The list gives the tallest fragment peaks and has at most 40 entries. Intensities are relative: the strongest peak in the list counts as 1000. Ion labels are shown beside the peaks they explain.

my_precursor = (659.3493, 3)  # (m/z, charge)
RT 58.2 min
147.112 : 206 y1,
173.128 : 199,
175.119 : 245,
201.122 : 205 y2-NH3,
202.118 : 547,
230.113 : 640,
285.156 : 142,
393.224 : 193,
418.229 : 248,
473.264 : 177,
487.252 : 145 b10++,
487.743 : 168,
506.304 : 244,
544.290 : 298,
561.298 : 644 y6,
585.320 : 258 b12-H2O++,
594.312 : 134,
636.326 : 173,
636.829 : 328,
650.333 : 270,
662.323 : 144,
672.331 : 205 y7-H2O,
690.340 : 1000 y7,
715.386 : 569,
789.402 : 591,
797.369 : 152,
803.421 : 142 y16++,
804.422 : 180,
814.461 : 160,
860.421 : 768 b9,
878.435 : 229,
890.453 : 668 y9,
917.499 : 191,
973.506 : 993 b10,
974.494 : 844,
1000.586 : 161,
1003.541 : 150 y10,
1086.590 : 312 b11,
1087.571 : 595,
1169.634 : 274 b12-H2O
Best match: AVAEHGE[Dehydrated]LALITVEGSQAAK 25% / AVAE[Dehydrated]HGELALITVEGSQAAK 10%
Too few site-determining ions to place the modification firmly.
Observed mass: 1975.026 Da

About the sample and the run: The sample was taken from Arabidopsis thaliana. Protein cleavage by trypsin.